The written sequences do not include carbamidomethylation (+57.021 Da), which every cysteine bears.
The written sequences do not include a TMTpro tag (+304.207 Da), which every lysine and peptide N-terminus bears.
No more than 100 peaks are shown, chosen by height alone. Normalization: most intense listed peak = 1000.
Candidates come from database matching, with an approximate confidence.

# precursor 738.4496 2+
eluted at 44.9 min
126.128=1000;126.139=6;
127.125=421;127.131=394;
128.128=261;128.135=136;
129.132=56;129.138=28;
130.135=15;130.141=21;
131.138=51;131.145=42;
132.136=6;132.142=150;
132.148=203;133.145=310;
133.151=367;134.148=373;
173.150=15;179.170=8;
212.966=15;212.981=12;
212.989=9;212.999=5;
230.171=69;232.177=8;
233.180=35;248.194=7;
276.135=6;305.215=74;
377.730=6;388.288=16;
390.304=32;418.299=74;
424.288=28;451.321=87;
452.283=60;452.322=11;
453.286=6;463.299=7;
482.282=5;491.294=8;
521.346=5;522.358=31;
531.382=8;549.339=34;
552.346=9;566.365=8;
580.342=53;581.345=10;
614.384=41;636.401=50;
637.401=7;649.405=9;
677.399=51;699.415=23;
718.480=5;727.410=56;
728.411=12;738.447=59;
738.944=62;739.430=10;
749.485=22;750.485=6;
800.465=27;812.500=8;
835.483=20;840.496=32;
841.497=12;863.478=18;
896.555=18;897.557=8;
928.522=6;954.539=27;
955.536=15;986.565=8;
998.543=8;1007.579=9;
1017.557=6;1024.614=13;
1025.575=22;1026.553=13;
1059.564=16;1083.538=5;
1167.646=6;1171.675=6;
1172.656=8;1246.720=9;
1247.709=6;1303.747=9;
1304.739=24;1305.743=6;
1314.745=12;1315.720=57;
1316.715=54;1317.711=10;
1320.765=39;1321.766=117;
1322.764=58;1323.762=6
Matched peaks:
* 451.321 = y1 +K
* 522.358 = y2 +A
* 636.401 = y3 +N
* 749.485 = y4 +L
* 896.555 = y5 +F
* 1024.614 = y6 +Q
* 452.283 = b1 +F
* 580.342 = b2 +Q
* 727.410 = b3 +F
* 840.496 = b4 +L
* 954.539 = b5 +N
* 1025.575 = b6 +A
* 424.288 = a1
* 552.346 = a2
* 699.415 = a3
* 812.500 = a4
* 738.447 = precursor^2+
* 305.215 = intact tag
* 126.128 = tag reporter
* 127.125 = tag reporter
* 127.131 = tag reporter
* 128.128 = tag reporter
* 128.135 = tag reporter
* 129.132 = tag reporter
* 129.138 = tag reporter
* 130.135 = tag reporter
* 130.141 = tag reporter
* 131.138 = tag reporter
* 131.145 = tag reporter
* 132.136 = tag reporter
* 132.142 = tag reporter
* 132.148 = tag reporter
* 133.145 = tag reporter
* 133.151 = tag reporter
* 134.148 = tag reporter
* 452.322 = y1 iso1
* 453.286 = b1 iso1
* 581.345 = b2 iso1
* 637.401 = y3 iso1
* 728.411 = b3 iso1
* 738.944 = precursor^2+ iso1
* 750.485 = y4 iso1
* 841.497 = b4 iso1
* 897.557 = y5 iso1
* 955.536 = b5 iso1
Peptide: FQFLNAK, secure
Calculated monoisotopic mass: 1474.8793 Da | Precursor mass error: +3.6 ppm | Explained intensity: 81% | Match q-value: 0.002 | Taxon: Homo sapiens | Measured neutral mass: 1474.885 Da | Cleavage: one end was not made by the enzyme | Order not fixed by the main ion series: none

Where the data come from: Organism of origin: Homo sapiens. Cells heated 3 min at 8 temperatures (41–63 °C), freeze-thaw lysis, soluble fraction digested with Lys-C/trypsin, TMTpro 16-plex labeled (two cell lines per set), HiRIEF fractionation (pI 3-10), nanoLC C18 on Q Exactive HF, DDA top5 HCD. Experimental condition: material: cells; health: childhood B cell precursor acute lymphoblastic leukemia; extract: soluble protein after heat treatment; fraction: 56. Proteins were cut into peptides with trypsin. These are HCD spectra acquired on Q Exactive HF.